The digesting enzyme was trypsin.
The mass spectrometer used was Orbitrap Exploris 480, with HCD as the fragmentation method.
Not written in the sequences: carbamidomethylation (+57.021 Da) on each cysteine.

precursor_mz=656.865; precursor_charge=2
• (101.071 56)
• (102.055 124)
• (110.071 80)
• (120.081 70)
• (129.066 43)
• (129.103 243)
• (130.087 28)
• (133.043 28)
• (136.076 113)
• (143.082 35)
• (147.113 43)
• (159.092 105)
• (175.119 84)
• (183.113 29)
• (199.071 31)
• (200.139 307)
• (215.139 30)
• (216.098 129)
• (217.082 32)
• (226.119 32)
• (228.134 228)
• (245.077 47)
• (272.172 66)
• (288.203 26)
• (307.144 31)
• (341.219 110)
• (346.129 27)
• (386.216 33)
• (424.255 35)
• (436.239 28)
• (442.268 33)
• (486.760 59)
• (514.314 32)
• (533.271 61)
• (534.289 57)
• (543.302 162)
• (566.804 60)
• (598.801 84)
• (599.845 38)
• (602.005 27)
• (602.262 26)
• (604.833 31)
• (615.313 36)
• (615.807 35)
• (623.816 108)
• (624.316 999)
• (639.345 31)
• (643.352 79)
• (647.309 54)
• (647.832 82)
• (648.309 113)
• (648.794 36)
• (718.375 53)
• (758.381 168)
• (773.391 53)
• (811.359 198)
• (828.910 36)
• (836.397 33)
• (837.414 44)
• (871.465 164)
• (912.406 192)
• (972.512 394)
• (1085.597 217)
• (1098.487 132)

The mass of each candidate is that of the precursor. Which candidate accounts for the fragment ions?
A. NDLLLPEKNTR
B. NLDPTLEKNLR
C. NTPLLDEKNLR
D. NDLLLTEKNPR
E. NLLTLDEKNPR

E fits best. b and y ion matches: 2 for A, 6 for B, 4 for C, 6 for D and 16 for E.

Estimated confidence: 99%
Ion assignments: 175.119 is y1, 272.172 is y2, 386.216 is y3, 514.314 is y4, 643.352 is y5, 758.381 is y6, 871.465 is y7, 436.239 is y7++, 972.512 is y8, 486.760 is y8++, 1085.597 is y9, 543.302 is y9++, 599.845 is y10++, 228.134 is b2, 341.219 is b3, 442.268 is b4, 424.255 is b4-H2O, 200.139 is a2, 102.055 is E immonium
Probable co-eluting peptide: TNWTYDSAEAR, charge 2, m/z 657.29; its peaks: 216.098 is b2, 533.271 is y5, 811.359 is y7, 912.406 is y8, 1098.487 is y9